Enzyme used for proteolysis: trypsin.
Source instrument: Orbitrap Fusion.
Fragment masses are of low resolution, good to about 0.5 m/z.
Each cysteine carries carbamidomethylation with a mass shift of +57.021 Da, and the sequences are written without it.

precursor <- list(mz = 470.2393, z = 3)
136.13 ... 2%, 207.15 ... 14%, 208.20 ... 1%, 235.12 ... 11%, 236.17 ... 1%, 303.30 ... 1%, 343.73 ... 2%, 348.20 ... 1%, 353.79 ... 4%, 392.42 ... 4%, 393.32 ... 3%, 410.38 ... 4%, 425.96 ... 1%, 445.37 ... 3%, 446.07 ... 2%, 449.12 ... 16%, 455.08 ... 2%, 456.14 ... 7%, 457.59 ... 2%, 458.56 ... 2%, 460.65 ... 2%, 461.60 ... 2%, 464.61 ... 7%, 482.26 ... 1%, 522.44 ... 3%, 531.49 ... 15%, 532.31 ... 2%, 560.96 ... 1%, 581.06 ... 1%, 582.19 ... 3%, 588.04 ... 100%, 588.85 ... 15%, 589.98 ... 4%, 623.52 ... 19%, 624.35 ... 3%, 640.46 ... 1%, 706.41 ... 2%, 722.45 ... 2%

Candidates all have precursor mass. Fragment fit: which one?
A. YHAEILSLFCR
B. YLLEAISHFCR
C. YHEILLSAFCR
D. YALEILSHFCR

Choose D, YALEILSHFCR. b and y ion matches: 4 for A, 8 for B, 4 for C and 11 for D.

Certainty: very strong
Identified fragments:
353.79: y5(2+)
410.38: y6(2+)
531.49: y8(2+)
588.04: y9(2+)
392.42: y9(3+)
623.52: y10(2+)
235.12: b2
522.44: y8-H2O(2+)
207.15: a2
449.12: a4